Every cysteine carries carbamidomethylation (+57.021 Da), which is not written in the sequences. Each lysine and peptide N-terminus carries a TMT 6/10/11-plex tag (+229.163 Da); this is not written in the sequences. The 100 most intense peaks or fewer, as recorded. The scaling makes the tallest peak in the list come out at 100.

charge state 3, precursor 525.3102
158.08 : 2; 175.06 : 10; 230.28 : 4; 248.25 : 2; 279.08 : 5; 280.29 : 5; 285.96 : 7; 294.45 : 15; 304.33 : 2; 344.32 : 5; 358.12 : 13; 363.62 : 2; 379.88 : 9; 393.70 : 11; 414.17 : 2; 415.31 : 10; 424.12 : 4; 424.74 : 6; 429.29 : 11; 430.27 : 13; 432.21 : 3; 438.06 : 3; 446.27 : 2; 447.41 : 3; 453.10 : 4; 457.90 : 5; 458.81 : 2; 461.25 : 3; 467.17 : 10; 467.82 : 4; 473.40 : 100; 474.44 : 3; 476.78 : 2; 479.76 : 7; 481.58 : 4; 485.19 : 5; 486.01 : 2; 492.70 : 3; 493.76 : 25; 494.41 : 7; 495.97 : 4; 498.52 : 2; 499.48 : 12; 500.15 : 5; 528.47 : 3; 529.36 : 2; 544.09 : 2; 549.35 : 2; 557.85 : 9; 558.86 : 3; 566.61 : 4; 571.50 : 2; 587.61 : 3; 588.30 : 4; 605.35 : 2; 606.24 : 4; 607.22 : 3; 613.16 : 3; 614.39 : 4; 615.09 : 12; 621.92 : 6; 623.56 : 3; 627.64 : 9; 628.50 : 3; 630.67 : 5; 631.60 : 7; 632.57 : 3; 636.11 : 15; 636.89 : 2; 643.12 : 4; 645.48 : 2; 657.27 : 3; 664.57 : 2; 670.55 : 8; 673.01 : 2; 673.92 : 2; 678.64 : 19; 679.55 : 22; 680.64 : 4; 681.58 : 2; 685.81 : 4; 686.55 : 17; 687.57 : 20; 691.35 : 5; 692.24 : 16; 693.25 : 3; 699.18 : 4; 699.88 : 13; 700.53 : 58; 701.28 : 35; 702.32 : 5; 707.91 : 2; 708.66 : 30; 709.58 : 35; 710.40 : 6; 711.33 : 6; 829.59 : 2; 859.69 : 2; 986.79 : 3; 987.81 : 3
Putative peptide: KQAAEQRER, near certain, 99%
Chemical formula: C60[13C]8H118N20[15N]2O20
Calculated monoisotopic mass: 1572.9102 Da
Share of listed intensity explained: 25%
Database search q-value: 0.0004
Precursor neutral mass: 1572.909 Da
Order taken from the database: K1-Q2
Interpreted peaks: y1 = 175.06; y4 = 588.30; y7++ = 430.27; b2++ = 358.12; b3++ = 393.70; b4++ = 429.29; b5++ = 493.76; b6++ = 557.85; b7++ = 636.11; b8++ = 700.53; a2 = 687.57; b1++ or y4++ = 294.45

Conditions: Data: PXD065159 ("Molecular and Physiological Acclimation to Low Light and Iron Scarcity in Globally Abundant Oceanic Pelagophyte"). In terms of species, the sample is from Pelagomonas calceolata. Proteins were proteolysed with trypsin. For these measurements the instrument was LTQ Orbitrap Velos and fragmentation was done by CID. Expect fragment mass errors of up to 0.5 m/z.